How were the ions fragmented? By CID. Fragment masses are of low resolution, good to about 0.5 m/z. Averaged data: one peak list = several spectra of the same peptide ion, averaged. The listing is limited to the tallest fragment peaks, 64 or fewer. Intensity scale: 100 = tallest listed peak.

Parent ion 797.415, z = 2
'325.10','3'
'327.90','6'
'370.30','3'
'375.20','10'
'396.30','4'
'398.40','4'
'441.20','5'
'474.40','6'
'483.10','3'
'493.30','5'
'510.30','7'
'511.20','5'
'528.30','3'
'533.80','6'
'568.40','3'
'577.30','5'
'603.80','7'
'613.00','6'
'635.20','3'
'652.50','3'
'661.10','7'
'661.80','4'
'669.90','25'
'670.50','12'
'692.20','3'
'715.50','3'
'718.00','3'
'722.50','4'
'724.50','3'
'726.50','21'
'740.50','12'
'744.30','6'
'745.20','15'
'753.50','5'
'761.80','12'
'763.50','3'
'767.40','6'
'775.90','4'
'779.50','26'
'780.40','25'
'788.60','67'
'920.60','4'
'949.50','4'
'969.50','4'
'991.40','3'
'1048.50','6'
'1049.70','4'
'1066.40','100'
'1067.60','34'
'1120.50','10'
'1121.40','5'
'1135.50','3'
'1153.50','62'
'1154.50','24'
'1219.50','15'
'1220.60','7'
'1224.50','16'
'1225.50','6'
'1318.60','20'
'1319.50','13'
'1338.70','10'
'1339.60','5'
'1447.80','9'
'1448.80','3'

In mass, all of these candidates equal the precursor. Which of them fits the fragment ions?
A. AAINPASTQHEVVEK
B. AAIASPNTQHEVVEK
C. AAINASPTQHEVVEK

Answer: C
Matched b and y ion counts: 19 for A, 16 for B and 24 for C.

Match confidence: 0.99
Labelled peaks: 1066.40 is y9 | 788.60 is precursor-18^2 | 1153.50 is y10 | 1067.60 is y9 13C | 669.90 is y12^2 | 1154.50 is y10 13C | 726.50 is y13^2 or b8 | 1318.60 is b13 | 1224.50 is y11 | 1219.50 is b12 | 1319.50 is b13 13C | 740.50 is y6 | 761.80 is y14^2 | 1120.50 is b11 | 1338.70 is y12 | 375.20 is y3 | 1447.80 is b14 | 510.30 is b6-18 | 1220.60 is b12 13C | 474.40 is y4 | 1048.50 is y9-18 | 533.80 is y9^2 | 1225.50 is y11 13C | 613.00 is y11^2 | 441.20 is b5 | 577.30 is y10^2 | 1121.40 is b11 13C | 1339.60 is y12 13C | 722.50 is y6-18 | 969.50 is y8 | 1049.70 is y9-18 13C | 1448.80 is b14 13C | 1135.50 is y10-18 | 528.30 is b6 | 991.40 is b10 | 370.30 is b4